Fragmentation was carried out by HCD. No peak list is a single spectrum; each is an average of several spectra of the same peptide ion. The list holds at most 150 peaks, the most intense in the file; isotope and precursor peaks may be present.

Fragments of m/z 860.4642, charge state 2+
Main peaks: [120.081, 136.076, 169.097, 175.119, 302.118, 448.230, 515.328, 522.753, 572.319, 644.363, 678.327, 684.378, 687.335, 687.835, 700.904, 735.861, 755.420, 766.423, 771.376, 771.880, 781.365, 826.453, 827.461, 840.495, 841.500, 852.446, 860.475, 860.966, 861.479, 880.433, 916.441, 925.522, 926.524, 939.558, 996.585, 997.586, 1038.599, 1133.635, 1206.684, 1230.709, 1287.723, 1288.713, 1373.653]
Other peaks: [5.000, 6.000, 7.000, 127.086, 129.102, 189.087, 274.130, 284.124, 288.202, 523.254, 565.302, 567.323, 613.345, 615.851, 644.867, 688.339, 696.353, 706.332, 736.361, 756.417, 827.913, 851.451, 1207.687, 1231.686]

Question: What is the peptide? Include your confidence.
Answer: TSMIGPHGVPVEVQIR
Match confidence: 99%

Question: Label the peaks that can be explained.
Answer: 175.119 -> y1, 288.202 -> y2, 515.328 -> y4, 644.363 -> y5, 840.495 -> y7, 939.558 -> y8, 996.585 -> y9, 1133.635 -> y10, 567.323 -> y10++, 1230.709 -> y11, 615.851 -> y11++, 1287.723 -> y12, 700.904 -> y13++, 766.423 -> y14++, 189.087 -> b2, 781.365 -> b8, 880.433 -> b9, 302.118 -> b3-H2O, 706.332 -> b7-H2O, 852.446 -> a9, 851.451 -> prec-H2O++, 841.500 -> y7 iso1, 997.586 -> y9 iso1, 1288.713 -> y12 iso1

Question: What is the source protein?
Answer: Bifunctional (p)ppGpp synthase/hydrolase SpoT (spoT, P0AG24), residues 308 to 323.